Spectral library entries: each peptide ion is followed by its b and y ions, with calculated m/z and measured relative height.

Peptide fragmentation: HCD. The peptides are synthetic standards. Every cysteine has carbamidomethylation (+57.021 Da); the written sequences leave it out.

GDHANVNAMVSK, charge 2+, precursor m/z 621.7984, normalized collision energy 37
BEGIN PEAKS
1. [147.113:62] (y1)
2. [234.145:100] (y2)
3. [310.115:93] (b3)
4. [333.213:32] (y3)
5. [381.152:29] (b4)
6. [390.175:14] (b8++)
7. [464.254:18] (y4)
8. [495.195:35] (b5)
9. [535.291:14] (y5)
10. [535.774:6] (y10++)
11. [594.263:27] (b6)
12. [649.334:14] (y6)
13. [708.306:25] (b7)
14. [748.402:6] (y7)
15. [779.343:80] (b8)
16. [862.445:16] (y8)
17. [910.384:30] (b9)
18. [933.482:15] (y9)
END PEAKS

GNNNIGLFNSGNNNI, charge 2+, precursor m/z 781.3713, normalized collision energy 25
BEGIN PEAKS
1. [132.102:6] (y1)
2. [172.072:12] (b2)
3. [246.145:30] (y2)
4. [286.115:10] (b3)
5. [360.188:9] (y3)
6. [400.158:57] (b4)
7. [513.242:100] (b5)
8. [531.252:11] (y5)
9. [618.284:43] (y6)
10. [683.347:46] (b7)
11. [732.327:41] (y7)
12. [830.416:16] (b8)
13. [879.396:61] (y8)
14. [992.480:11] (y9)
15. [1031.490:17] (b10)
16. [1049.501:61] (y10)
17. [1162.585:13] (y11)
END PEAKS

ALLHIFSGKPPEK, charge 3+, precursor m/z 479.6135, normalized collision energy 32
BEGIN PEAKS
1. [147.113:46] (y1)
2. [185.128:19] (b2)
3. [235.634:15] (y4++)
4. [276.155:2] (y2)
5. [298.213:2] (b3)
6. [373.208:20] (y3)
7. [435.271:23] (b4)
8. [445.243:1] (y8++)
9. [470.261:100] (y4)
10. [501.785:3] (y9++)
11. [532.816:5] (b10++)
12. [548.355:14] (b5)
13. [570.314:20] (y10++)
14. [598.356:4] (y5)
15. [626.856:13] (y11++)
16. [645.864:2] (b12++)
17. [655.377:10] (y6)
18. [683.398:3] (y12++)
19. [695.424:5] (b6)
20. [742.409:17] (y7)
21. [782.456:3] (b7)
22. [839.477:3] (b8)
23. [889.478:32] (y8)
24. [967.572:9] (b9)
25. [1002.562:19] (y9)
END PEAKS